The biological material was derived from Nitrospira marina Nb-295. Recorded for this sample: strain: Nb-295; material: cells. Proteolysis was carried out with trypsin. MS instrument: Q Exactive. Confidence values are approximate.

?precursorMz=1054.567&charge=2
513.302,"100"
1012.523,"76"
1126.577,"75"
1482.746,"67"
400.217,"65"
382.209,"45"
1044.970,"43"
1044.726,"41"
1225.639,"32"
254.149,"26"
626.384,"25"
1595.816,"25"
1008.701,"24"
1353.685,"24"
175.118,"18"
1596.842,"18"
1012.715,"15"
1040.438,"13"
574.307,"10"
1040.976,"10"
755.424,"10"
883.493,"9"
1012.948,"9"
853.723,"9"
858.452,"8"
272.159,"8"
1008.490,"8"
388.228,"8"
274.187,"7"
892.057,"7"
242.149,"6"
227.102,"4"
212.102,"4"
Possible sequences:
  ALSQILLPLQGAEDADQAVR (prob. 0.90)
Monoisotopic mass: 2107.1273 Da
Intensity explained: 43%
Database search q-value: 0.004
Precursor neutral mass: 2107.119 Da
Order not shown by the fragments: A1-S3, L7-A18
Peak annotations:
* 175.12 = y1
* 242.15 = int(QI)
* 254.15 = b3-18
* 272.16 = b3
* 274.19 = y2
* 382.21 = b4-18
* 400.22 = b4
* 513.30 = b5
* 626.38 = b6
* 1482.75 = y14